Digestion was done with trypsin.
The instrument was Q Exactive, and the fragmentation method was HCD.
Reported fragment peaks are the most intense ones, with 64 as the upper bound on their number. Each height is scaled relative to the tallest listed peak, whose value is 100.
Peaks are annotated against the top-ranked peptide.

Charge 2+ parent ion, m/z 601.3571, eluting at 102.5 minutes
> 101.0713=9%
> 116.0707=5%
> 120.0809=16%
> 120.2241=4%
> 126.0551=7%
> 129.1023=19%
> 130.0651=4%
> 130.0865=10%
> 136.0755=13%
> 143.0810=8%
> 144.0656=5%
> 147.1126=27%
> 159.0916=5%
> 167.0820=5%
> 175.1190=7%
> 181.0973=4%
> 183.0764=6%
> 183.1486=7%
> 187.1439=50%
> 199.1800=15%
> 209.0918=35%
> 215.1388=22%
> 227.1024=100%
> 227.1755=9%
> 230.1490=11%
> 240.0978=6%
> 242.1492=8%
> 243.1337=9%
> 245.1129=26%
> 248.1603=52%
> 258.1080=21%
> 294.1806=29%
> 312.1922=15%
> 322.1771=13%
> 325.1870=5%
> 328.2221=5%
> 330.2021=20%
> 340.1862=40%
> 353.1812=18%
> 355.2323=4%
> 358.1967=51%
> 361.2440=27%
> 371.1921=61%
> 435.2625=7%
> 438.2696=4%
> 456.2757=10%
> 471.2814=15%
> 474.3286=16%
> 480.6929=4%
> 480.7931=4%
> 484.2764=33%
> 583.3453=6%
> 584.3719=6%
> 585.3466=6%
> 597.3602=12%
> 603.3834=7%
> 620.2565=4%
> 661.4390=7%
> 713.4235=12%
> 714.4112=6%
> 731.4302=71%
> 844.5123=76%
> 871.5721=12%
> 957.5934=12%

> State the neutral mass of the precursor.
Evaluating 2 × (m/z − 1.00728) gives 1200.700 Da.

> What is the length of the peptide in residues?
Its length is 10 residues.

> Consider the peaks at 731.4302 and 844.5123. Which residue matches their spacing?
The gap comes to 113.0821. The residue that fits is leucine or isoleucine (L/I), residue mass 113.0841.

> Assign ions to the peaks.
* 147.1126 = y(1)
* 248.1603 = y(2)
* 361.2440 = y(3)
* 474.3286 = y(4)
* 731.4302 = y(6)
* 844.5123 = y(7)
* 957.5934 = y(8)
* 144.0656 = b(1)
* 245.1129 = b(2)
* 358.1967 = b(3)
* 471.2814 = b(4)
* 129.1023 = y(1)-H2O
* 130.0865 = y(1)-NH3
* 230.1490 = y(2)-H2O
* 584.3719 = y(5)-H2O
* 713.4235 = y(6)-H2O
* 227.1024 = b(2)-H2O
* 340.1862 = b(3)-H2O
* 116.0707 = a(1)
* 330.2021 = a(3)
* 187.1439 = internal-TL-CO
* 199.1800 = internal-LI-CO
* 215.1388 = internal-TL
* 227.1755 = internal-LI
* 240.0978 = internal-EQ-H2O
* 242.1492 = internal-QL
* 243.1337 = internal-IE
* 258.1080 = internal-EQ
* 328.2221 = internal-TLI
* 353.1812 = internal-IEQ-H2O
* 355.2323 = internal-QLI
* 371.1921 = internal-IEQ
* 484.2764 = internal-LIEQ
* 101.0713 = imm(Q)

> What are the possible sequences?
#1 [Acetyl]-TTLIEQLITK: 0.99

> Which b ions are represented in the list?
b1, b2, b3 and b4.